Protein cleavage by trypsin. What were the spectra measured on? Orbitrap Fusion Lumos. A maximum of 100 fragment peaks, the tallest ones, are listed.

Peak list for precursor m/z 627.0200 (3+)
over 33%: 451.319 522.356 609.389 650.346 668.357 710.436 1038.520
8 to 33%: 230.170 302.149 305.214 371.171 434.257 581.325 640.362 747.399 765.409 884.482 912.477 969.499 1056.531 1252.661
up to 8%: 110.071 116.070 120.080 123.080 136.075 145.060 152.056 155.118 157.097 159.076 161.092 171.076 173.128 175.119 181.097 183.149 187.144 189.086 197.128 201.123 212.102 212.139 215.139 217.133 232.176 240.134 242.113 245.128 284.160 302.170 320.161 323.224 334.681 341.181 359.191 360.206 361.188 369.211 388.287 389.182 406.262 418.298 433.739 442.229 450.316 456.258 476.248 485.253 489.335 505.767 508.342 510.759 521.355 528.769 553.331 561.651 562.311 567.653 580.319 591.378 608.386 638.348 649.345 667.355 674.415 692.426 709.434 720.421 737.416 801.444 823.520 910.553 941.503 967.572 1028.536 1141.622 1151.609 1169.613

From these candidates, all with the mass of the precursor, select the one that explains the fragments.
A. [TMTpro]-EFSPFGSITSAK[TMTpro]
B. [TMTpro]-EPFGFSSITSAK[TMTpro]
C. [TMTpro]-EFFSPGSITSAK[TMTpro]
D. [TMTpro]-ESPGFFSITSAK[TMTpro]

It's A: [TMTpro]-EFSPFGSITSAK[TMTpro]. b and y ions that find a matching peak: 15 for A, 10 for B, 13 for C and 10 for D.

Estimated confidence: secure, 99%
Identified fragments:
451.319 → y1
522.356 → y2
609.389 → y3
710.436 → y4
823.520 → y5
910.553 → y6
967.572 → y7
434.257 → b1
581.325 → b2
668.357 → b3
765.409 → b4
912.477 → b5
969.499 → b6
1056.531 → b7
1169.613 → b8
591.378 → y3-18
692.426 → y4-18
650.346 → b3-18
747.399 → b4-18
1038.520 → b7-18
1151.609 → b8-18
1252.661 → b9-18
406.262 → a1
553.331 → a2
640.362 → a3
737.416 → a4
884.482 → a5
941.503 → a6
1028.536 → a7
1141.622 → a8
145.060 → int GS
159.076 → int SA
161.092 → int TS-28
171.076 → int TS-18
173.128 → int SI-28
187.144 → int IT-28
189.086 → int TS
197.128 → int IT-18
201.123 → int SI
215.139 → int IT
217.133 → int PF-28
245.128 → int PF
284.160 → int SIT-18
302.149 → int PFG
302.170 → int SIT
359.191 → int GSIT
389.182 → int SPFG
120.080 → immonium F
305.214 → tag ion